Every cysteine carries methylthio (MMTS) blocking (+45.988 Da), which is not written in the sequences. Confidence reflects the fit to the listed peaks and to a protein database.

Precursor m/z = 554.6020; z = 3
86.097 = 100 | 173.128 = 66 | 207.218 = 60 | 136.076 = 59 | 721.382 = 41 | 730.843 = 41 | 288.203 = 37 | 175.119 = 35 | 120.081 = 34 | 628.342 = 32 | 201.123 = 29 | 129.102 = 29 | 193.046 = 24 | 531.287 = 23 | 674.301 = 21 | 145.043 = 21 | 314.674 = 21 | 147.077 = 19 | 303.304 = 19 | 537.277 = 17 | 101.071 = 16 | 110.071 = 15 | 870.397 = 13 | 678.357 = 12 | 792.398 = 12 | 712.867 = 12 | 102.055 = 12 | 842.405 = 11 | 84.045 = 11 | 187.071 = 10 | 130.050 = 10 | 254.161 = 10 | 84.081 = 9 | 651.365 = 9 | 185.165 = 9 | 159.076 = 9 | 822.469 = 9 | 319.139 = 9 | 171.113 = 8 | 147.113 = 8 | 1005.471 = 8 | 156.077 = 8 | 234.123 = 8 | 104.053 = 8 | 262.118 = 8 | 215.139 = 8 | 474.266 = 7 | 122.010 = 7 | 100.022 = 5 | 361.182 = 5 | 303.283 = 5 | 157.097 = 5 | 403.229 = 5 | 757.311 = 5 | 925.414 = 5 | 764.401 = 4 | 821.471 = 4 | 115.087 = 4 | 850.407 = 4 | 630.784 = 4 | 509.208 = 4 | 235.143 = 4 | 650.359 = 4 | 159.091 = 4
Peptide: ACPRPEGLNFQDLR
Confidence in the match: firm, 99%
Elemental formula: C70H112N22O21S2
Monoisotopic mass: 1660.7814 Da
Precursor mass error: +1.7 ppm
Intensity explained: 39%
Source protein: Replication protein A 32 kDa subunit (Rpa2, Q62193)
Taxon: Mus musculus
Order not fixed by the main ion series: A1-C2, P3-G7
Peak assignments: 84.05 (E-H2O immonium), 86.10 (L/I immonium), 101.07 (Q immonium), 102.06 (E immonium), 120.08 (F immonium), 175.12 (y(1)), 193.05 (a(2)), 288.20 (y(2)), 403.23 (y(3)), 531.29 (y(4)), 537.28 (y(9)-H2O(2+)), 650.36 (int(PRPEGL)), 678.36 (y(5)), 712.87 (y(12)-NH3(2+)), 721.38 (y(12)(2+)), 757.31 (b(7)), 792.40 (y(6)), 842.41 (a(8)), 870.40 (b(8))

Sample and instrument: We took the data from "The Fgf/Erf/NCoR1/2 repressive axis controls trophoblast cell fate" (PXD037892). The material is from Mus musculus. Recorded for this sample: strain: TSGFP trophoblast stem cell line; material: trophoblast stem cells; genotype: Tbl1x-3xFlag overexpression; treatment: PD0325901; dose: 3 µM; extract: anti-FLAG co-immunoprecipitation of nuclear extract, on-bead digest; method: Q Exactive HF. Enzymatic digestion was performed using trypsin. Dissociation method: HCD.